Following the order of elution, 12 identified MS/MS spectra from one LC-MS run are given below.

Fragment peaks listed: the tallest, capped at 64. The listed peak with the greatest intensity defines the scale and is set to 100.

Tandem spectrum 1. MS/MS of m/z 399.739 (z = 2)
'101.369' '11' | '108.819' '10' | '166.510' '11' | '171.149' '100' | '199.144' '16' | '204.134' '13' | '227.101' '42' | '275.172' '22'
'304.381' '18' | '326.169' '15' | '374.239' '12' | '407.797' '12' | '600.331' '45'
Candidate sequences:
1. VVPEVAGK (very high)
Molecular formula: C36H63N9O11; Theoretical neutral mass: 797.4647 Da; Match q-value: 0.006
Peak assignments: 171.149 [a2]; 199.144 [b2]; 204.134 [y2]; 227.101 [int PE]; 275.172 [y3]; 326.169 [int VPE]; 374.239 [y4]; 600.331 [y6]

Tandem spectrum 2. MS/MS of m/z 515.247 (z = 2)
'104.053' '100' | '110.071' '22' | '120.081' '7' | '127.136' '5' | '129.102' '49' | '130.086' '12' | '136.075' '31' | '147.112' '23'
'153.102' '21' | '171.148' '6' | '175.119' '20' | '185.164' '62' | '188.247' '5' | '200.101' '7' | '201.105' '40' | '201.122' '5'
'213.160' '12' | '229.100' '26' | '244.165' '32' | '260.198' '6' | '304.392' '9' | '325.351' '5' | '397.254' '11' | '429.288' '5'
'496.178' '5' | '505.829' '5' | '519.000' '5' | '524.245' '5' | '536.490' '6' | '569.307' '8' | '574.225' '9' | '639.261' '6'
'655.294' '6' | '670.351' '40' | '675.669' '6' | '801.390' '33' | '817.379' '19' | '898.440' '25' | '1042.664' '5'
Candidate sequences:
1. MPMTGDHLK (very high)
Molecular formula: C43H72N12O13S2; Theoretical neutral mass: 1028.4783 Da; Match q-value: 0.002; From protein: GH15-like domain-containing protein (PCOR1329_LOCUS67523, A0ABN9WHY2)
Peak assignments: 104.053 [Imm-M]; 110.071 [Imm-H]; 129.102 [y1-H2O]; 130.086 [y1-NH3]; 147.112 [y1]; 201.105 [a2]; 229.100 [b2]; 260.198 [y2]; 397.254 [y3]; 569.307 [y5]; 670.351 [y6]; 801.390 [y7]; 898.440 [y8]

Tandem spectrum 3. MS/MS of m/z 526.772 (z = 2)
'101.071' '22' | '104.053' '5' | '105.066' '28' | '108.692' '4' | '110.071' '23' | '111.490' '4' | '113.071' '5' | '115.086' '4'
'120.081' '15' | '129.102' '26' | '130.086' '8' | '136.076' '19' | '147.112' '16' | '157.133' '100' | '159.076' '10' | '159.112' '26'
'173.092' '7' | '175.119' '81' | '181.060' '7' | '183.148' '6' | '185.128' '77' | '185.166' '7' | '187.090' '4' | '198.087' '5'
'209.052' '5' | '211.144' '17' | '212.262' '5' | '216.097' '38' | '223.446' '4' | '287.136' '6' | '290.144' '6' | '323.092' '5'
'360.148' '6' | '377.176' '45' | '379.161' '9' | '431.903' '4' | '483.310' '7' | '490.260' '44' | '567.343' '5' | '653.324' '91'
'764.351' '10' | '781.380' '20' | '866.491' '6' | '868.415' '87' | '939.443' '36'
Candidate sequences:
1. LASQYISDR (very high)
Molecular formula: C45H73N13O16; Theoretical neutral mass: 1051.5298 Da; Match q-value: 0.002; From protein: Clp R domain-containing protein (PCOR1329_LOCUS84172, A0ABN9YAV7)
Peak assignments: 101.071 [Imm-Q]; 136.076 [Imm-Y]; 157.133 [a2]; 159.076 [int AS]; 175.119 [y1]; 185.128 [b2]; 198.087 [int SQ-H2O]; 216.097 [int SQ]; 287.136 [int ASQ]; 290.144 [y2]; 360.148 [y3-NH3]; 377.176 [y3]; 379.161 [int SQY]; 490.260 [y4]; 653.324 [y5]; 764.351 [y6-NH3]; 781.380 [y6]; 868.415 [y7]; 939.443 [y8]

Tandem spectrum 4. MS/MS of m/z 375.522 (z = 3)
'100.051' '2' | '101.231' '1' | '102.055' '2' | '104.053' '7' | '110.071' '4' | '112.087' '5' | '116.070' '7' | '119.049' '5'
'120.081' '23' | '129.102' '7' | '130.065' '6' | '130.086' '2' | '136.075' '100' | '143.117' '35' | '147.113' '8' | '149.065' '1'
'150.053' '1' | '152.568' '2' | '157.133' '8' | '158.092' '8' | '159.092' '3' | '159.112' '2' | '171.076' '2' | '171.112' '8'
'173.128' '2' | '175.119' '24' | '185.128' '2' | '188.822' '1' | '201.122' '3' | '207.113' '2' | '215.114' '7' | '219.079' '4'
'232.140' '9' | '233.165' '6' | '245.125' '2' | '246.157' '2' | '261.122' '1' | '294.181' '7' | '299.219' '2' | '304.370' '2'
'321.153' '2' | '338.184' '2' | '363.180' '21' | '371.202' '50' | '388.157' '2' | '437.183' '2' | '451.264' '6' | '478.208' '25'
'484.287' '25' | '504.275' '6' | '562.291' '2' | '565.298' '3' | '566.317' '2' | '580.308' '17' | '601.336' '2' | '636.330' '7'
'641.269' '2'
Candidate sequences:
1. RVDLYDMGR (very high)
Molecular formula: C47H77N15O15S; Theoretical neutral mass: 1123.5444 Da; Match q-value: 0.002
Peak assignments: 104.053 [Imm-M]; 112.087 [Imm-R-NH3]; 120.081 [b2-NH3++]; 136.075 [Imm-Y]; 158.092 [y1-NH3]; 175.119 [y1]; 215.114 [y2-NH3]; 232.140 [y2]; 363.180 [y3]; 371.202 [b3]; 478.208 [y4]; 484.287 [b4]; 641.269 [y5]

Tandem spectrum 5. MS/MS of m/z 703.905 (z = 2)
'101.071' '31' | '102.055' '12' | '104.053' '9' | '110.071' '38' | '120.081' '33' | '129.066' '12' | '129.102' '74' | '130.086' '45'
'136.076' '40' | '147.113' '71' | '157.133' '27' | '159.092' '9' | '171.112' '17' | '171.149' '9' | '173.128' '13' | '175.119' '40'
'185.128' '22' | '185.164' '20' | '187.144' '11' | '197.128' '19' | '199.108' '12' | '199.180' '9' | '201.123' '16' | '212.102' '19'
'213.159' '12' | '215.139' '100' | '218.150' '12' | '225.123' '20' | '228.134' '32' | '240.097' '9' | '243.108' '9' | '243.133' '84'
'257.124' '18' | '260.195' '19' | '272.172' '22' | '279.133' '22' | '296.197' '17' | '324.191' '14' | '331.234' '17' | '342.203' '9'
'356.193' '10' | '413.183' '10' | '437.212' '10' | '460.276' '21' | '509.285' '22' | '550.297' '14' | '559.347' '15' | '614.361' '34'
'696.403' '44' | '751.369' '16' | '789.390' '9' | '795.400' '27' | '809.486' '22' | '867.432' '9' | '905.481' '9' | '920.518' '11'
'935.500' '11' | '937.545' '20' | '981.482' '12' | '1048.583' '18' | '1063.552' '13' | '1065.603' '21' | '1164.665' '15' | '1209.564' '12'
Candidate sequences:
1. ELVQQIHVEALK (very high)
Molecular formula: C63H107N17O19; Theoretical neutral mass: 1405.7929 Da; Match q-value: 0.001; From protein: RNA helicase (PCOR1329_LOCUS47250, A0ABN9UDF6)
Peak assignments: 101.071 [Imm-Q]; 102.055 [a1]; 110.071 [Imm-H]; 129.102 [y1-H2O]; 130.086 [y1-NH3]; 147.113 [y1]; 157.133 [int AL-CO]; 185.128 [int AL]; 185.164 [int LV-CO]; 213.159 [int LV]; 215.139 [a2]; 225.123 [b2-H2O]; 228.134 [int VQ]; 243.133 [b2]; 257.124 [int QQ]; 260.195 [y2]; 324.191 [b3-H2O]; 331.234 [y3]; 342.203 [b3]; 356.193 [int VQQ]; 437.212 [int HVEA]; 460.276 [y4]; 559.347 [y5]; 696.403 [y6]; 809.486 [y7]; 920.518 [y8-NH3]; 937.545 [y8]; 1048.583 [y9-NH3]; 1065.603 [y9]; 1164.665 [y10]

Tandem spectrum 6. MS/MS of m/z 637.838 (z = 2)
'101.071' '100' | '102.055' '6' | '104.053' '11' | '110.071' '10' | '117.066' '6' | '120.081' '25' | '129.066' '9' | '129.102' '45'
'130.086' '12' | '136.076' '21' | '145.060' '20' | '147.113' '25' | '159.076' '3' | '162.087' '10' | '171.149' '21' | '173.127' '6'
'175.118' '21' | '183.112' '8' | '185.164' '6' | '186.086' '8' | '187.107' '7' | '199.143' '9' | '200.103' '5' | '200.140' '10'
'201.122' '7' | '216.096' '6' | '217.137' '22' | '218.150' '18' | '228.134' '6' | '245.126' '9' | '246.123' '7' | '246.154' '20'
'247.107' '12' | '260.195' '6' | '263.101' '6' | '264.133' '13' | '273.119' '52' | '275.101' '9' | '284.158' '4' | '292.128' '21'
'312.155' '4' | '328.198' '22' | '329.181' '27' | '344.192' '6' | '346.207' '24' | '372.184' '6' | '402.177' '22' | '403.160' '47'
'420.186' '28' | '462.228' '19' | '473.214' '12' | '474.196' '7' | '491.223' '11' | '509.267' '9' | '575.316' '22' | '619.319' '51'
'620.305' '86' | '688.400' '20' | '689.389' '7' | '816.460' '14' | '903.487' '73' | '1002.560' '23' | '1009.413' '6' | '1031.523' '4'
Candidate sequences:
1. SGQVSQLLSEAR (very high)
Molecular formula: C52H91N17O20; Theoretical neutral mass: 1273.6626 Da; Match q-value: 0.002; From protein: Uncharacterized protein (PCOR1329_LOCUS63882, A0ABN9W7Z2)
Peak assignments: 101.071 [Imm-Q]; 102.055 [Imm-E]; 117.066 [a2]; 145.060 [b2]; 175.118 [y1]; 245.126 [a3]; 246.154 [y2]; 273.119 [b3]; 329.181 [int SQL]; 344.192 [a4]; 372.184 [b4]; 462.228 [y4]; 575.316 [y5]; 688.400 [y6]; 816.460 [y7]; 903.487 [y8]; 1002.560 [y9]

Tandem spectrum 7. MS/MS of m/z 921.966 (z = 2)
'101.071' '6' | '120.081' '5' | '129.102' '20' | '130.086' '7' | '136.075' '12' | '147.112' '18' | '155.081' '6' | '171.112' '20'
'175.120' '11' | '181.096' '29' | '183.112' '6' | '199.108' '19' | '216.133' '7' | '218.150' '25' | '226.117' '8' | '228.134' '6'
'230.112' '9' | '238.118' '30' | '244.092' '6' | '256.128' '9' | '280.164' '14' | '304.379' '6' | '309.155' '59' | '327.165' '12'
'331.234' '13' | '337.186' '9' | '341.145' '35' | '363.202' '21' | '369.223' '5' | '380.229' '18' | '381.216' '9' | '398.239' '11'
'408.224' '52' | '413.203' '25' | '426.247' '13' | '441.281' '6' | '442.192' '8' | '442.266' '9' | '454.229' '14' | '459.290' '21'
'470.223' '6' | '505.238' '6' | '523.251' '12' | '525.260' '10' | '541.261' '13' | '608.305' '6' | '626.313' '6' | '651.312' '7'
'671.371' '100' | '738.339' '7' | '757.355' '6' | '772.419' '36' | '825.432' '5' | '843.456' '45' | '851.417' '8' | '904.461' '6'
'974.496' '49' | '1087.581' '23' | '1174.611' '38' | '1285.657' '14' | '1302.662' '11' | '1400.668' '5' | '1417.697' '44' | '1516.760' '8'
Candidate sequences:
1. AGPTVDQSLMATPDQIAK (very high)
Molecular formula: C78H131N21O28S; Theoretical neutral mass: 1841.9193 Da; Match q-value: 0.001; From protein: K Homology domain-containing protein (PCOR1329_LOCUS75178, A0ABN9XB99)
Peak assignments: 101.071 [a2]; 129.102 [y1-H2O]; 130.086 [y1-NH3]; 147.112 [y1]; 155.081 [int GP]; 171.112 [int PT-CO]; 181.096 [int PT-H2O]; 199.108 [int PT]; 218.150 [y2]; 226.117 [b3]; 238.118 [int GPT-H2O]; 244.092 [int DQ]; 256.128 [int GPT]; 309.155 [b4-H2O]; 327.165 [b4]; 331.234 [y3]; 341.145 [int PDQ]; 408.224 [b5-H2O]; 413.203 [int PTVD]; 441.281 [y4-H2O]; 442.192 [int TPDQ]; 442.266 [y4-NH3]; 454.229 [int PDQI]; 459.290 [y4]; 523.251 [b6-H2O]; 541.261 [b6]; 651.312 [b7-H2O]; 671.371 [y6]; 738.339 [b8-H2O]; 772.419 [y7]; 843.456 [y8]; 851.417 [b9-H2O]; 974.496 [y9]; 1087.581 [y10]; 1174.611 [y11]; 1302.662 [y12]; 1400.668 [y13-NH3]; 1417.697 [y13]; 1516.760 [y14]

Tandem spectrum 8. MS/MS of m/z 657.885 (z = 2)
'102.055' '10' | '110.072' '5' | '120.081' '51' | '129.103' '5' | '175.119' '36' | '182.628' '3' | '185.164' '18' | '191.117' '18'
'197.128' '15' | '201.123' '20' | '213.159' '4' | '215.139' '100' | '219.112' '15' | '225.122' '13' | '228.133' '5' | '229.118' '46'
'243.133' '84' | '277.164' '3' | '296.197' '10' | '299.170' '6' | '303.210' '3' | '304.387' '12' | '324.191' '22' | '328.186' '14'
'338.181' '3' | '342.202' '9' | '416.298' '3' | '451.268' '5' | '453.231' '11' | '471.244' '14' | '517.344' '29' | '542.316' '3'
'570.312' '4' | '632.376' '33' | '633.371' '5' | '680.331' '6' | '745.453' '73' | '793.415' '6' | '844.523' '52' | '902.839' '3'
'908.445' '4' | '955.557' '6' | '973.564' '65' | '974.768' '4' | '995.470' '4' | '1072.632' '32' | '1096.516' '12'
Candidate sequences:
1. ELVEVIDTLKR (very high)
Molecular formula: C58H103N15O19; Theoretical neutral mass: 1313.7555 Da; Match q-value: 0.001
Peak assignments: 102.055 [a1]; 175.119 [y1]; 185.164 [int LV-CO]; 201.123 [int VE-CO]; 213.159 [int LV]; 215.139 [a2]; 225.122 [b2-H2O]; 229.118 [int VE]; 243.133 [b2]; 303.210 [y2]; 324.191 [b3-H2O]; 328.186 [int VEV]; 342.202 [b3]; 416.298 [y3]; 453.231 [b4-H2O]; 471.244 [b4]; 517.344 [y4]; 542.316 [a5]; 570.312 [b5]; 632.376 [y5]; 745.453 [y6]; 844.523 [y7]; 955.557 [y8-H2O]; 973.564 [y8]; 1072.632 [y9]

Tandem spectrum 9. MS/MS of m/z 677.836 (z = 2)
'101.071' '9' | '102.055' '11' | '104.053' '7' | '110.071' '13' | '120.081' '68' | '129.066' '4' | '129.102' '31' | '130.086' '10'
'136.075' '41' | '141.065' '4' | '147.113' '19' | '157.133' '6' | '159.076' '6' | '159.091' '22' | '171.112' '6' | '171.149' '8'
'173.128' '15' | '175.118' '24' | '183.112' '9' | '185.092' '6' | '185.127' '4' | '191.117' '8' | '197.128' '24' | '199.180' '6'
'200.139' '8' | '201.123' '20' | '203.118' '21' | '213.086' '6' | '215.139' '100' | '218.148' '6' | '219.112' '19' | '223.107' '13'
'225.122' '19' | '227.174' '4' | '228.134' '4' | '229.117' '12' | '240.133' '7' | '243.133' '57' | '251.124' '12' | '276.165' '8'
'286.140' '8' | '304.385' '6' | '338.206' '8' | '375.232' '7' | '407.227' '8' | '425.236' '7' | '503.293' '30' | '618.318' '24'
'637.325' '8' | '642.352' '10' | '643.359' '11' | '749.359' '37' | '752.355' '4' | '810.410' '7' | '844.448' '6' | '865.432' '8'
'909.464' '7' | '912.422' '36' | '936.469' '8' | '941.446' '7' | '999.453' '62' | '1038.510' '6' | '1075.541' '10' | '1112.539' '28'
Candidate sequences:
1. ELLSYMDQVTR (very high)
Molecular formula: C58H95N15O20S; Theoretical neutral mass: 1353.6599 Da; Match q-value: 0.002; From protein: COP9 signalosome complex subunit 2 (PCOR1329_LOCUS44665, A0ABN9U616)
Peak assignments: 101.071 [Imm-Q]; 102.055 [a1]; 104.053 [Imm-M]; 136.075 [Imm-Y]; 173.128 [int LS-CO]; 175.118 [y1]; 183.112 [int LS-H2O]; 199.180 [int LL-CO]; 200.139 [int QV-CO]; 201.123 [int LS]; 215.139 [a2]; 225.122 [b2-H2O]; 227.174 [int LL]; 228.134 [int QV]; 243.133 [b2]; 276.165 [y2]; 338.206 [b3-H2O]; 375.232 [y3]; 425.236 [b4-H2O]; 503.293 [y4]; 618.318 [y5]; 749.359 [y6]; 912.422 [y7]; 999.453 [y8]; 1112.539 [y9]

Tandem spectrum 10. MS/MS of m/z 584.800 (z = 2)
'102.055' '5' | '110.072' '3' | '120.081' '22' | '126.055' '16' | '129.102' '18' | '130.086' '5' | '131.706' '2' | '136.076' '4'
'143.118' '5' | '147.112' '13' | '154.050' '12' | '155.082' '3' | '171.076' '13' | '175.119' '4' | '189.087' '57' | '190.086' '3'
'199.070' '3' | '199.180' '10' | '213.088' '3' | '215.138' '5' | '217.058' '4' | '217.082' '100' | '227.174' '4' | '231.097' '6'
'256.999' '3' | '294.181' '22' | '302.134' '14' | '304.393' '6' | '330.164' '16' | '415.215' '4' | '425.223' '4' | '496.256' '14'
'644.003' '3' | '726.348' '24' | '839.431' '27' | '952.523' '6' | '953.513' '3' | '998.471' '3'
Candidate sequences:
1. SEILTEAMFK (very high)
Molecular formula: C52H85N11O17S; Theoretical neutral mass: 1167.5846 Da; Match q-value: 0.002; From protein: Uncharacterized protein (PCOR1329_LOCUS2563, A0ABN9PKD5)
Peak assignments: 102.055 [Imm-E]; 120.081 [Imm-F]; 129.102 [y1-H2O]; 130.086 [y1-NH3]; 147.112 [y1]; 189.087 [a2]; 199.070 [b2-H2O]; 199.180 [int IL-CO]; 213.088 [int TE-H2O]; 215.138 [int LT]; 217.082 [b2]; 227.174 [int IL]; 231.097 [int TE]; 294.181 [y2]; 302.134 [int TEA]; 330.164 [b3]; 415.215 [int LTEA]; 425.223 [y3]; 496.256 [y4]; 726.348 [y6]; 839.431 [y7]; 952.523 [y8]

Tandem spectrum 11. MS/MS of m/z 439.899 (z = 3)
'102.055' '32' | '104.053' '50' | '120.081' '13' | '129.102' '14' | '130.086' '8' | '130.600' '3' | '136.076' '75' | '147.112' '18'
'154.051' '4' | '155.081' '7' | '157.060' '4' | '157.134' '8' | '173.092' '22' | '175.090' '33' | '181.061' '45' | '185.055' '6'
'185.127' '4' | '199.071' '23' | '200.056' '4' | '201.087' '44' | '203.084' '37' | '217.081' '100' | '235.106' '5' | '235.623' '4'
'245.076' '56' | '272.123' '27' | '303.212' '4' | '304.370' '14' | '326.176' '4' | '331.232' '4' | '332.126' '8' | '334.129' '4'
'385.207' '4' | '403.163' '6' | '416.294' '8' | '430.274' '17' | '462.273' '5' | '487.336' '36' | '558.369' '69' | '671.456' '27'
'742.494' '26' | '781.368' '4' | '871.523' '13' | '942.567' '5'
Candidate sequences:
1. DEMAEALAALRK (very high)
Molecular formula: C55H96N16O19S; Theoretical neutral mass: 1316.6758 Da; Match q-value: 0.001
Peak assignments: 102.055 [Imm-E]; 104.053 [Imm-M]; 129.102 [y1-H2O]; 130.086 [y1-NH3]; 147.112 [y1]; 157.134 [int AL-CO]; 173.092 [int AE-CO]; 175.090 [int MA-CO]; 185.127 [int AL]; 201.087 [int AE]; 203.084 [int MA]; 217.081 [a2]; 245.076 [b2]; 272.123 [int AEA]; 303.212 [y2]; 332.126 [int EMA]; 385.207 [int AEAL]; 403.163 [int MAEA]; 416.294 [y3]; 487.336 [y4]; 558.369 [y5]; 671.456 [y6]; 742.494 [y7]; 871.523 [y8]; 942.567 [y9]

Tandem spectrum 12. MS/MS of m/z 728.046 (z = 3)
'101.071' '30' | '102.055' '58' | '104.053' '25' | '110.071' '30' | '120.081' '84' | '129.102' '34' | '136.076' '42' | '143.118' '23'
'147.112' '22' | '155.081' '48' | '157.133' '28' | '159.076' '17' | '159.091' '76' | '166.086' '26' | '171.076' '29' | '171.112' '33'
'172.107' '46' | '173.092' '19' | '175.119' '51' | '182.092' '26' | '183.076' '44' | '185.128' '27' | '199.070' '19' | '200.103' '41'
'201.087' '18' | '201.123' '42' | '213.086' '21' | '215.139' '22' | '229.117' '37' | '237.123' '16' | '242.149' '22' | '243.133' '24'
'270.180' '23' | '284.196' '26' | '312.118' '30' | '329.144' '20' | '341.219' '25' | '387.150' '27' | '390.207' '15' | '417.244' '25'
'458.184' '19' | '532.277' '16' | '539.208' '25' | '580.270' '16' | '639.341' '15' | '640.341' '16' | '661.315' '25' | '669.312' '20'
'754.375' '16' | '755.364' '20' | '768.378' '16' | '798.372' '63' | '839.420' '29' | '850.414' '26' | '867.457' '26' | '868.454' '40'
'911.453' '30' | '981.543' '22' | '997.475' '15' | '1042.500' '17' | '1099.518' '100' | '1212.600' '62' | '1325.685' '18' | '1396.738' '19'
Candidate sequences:
1. QAESTGLVAILGMIHEDIER (very high)
Molecular formula: C93H156N26O32S; Theoretical neutral mass: 2181.1100 Da; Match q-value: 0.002; From protein: Uncharacterized protein (PCOR1329_LOCUS31113, A0ABN9SNH8)
Peak assignments: 101.071 [a1]; 102.055 [Imm-E]; 104.053 [Imm-M]; 110.071 [Imm-H]; 143.118 [int GL-CO]; 157.133 [int AI-CO]; 159.076 [int TG]; 171.112 [int GL]; 172.107 [a2]; 173.092 [int AE-CO]; 175.119 [y1]; 182.092 [b2-H2O]; 183.076 [b2-NH3]; 185.128 [int AI]; 200.103 [b2]; 201.087 [int AE]; 201.123 [int DI-CO]; 215.139 [int IE-CO]; 229.117 [int DI]; 243.133 [int IE]; 270.180 [int GLV]; 284.196 [int LVA]; 312.118 [b3-NH3]; 329.144 [b3]; 341.219 [int GLVA]; 417.244 [y3]; 532.277 [y4]; 661.315 [y5]; 669.312 [b7-H2O]; 768.378 [b8-H2O]; 798.372 [y6]; 839.420 [b9-H2O]; 911.453 [y7]; 1042.500 [y8]; 1099.518 [y9]; 1212.600 [y10]; 1325.685 [y11]; 1396.738 [y12]

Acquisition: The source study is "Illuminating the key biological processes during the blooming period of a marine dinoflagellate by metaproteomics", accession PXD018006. Sample species: Prorocentrum donghaiense. Conditions of this sample: material: cells (field phytoplankton); setting: coastal sea, dinoflagellate bloom area; extract: tryptic peptides, high-pH reversed-phase fraction. Proteolytic enzyme: trypsin. The measurements used Q Exactive HF as the mass spectrometer and HCD for fragmentation.